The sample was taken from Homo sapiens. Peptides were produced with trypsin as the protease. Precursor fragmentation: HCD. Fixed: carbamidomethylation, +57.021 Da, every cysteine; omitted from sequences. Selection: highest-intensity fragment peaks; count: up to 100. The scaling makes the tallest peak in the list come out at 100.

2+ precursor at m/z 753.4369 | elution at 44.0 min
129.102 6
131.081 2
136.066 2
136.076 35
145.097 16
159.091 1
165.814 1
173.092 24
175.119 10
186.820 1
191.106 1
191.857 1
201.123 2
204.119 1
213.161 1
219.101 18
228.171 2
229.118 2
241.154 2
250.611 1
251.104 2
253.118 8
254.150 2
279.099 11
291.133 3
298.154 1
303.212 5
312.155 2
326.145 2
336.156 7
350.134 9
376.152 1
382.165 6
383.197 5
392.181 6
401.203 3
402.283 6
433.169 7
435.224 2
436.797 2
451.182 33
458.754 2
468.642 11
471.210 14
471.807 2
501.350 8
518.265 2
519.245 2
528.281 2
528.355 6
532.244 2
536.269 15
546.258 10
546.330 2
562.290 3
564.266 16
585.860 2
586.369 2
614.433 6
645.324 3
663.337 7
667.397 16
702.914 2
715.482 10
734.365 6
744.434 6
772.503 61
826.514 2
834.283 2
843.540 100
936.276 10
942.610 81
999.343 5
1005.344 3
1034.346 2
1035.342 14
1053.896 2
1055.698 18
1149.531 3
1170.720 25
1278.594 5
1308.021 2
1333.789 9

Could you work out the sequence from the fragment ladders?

A precursor at m/z 753.4369 with charge 2+ means a neutral mass of 1504.859 Da.

y ladder, read from the C-terminal end, beginning with water plus a proton (19.018):
y1 175.119: +156.101 = R
y2 303.212: +128.093 = K
y3 402.283: +99.071 = V
y4 501.350: +99.067 = V
y5 614.433: +113.083 = L/I
y6 715.482: +101.049 = T
y7 772.503: +57.021 = G
y8 843.540: +71.037 = A
y9 942.610: +99.070 = V
y10 1055.698: +113.088 = L/I
y11 1170.720: +115.022 = D
y12 1333.789: +163.069 = Y
Whole peptide (MH+) minus the last y ion: 172.08 = a gap that may be A + T (this step gives no order)

b fragments, read from the N-terminus, starting with one proton (1.007):
b2 173.092: +172.085 = a gap that may be A + T (this step gives no order)
b3 336.156: +163.064 = Y
b4 451.182: +115.026 = D
b5 564.266: +113.084 = L/I
b6 663.337: +99.071 = V
b7 734.365: +71.028 = A

Combined: <gap 172.085>YDLVAGTLVVKR. These steps give only the mass of each gap. Leu and Ile weigh the same, so both are written L.

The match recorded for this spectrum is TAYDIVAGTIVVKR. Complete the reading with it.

TA accounts for the 172.085 gap (calc. 172.085).
Total: 1504.861 Da calculated, 1504.859 Da from the precursor.

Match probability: 99%
Assigned peaks: 843.540 = y8 | 942.610 = y9 | 772.503 = y7 | 136.076 = immonium Y | 451.182 = b4 | 1170.720 = y11 | 173.092 = b2 | 1055.698 = y10 | 564.266 = b5 | 145.097 = a2 | 667.397 = y12++ | 536.269 = a5 | 279.099 = int. YD | 546.258 = b5-H2O | 175.119 = y1 | 715.482 = y6 | 350.134 = int. AYD | 1333.789 = y12 | 501.350 = y4 | 433.169 = b4-H2O | 663.337 = b6 | 336.156 = b3 | 392.181 = int. YDI | 402.283 = y3 | 528.355 = y10++ | 734.365 = b7 | 744.434 = precursor-H2O++ | 614.433 = y5 | 303.212 = y2 | 645.324 = b6-H2O | 826.514 = y8-NH3 | 251.104 = int. YD-CO | 201.123 = int. DI-CO | 471.807 = y9++ | 702.914 = y13++ | 585.860 = y11++ | 228.171 = int. VK | 229.118 = int. DI | 213.161 = int. IV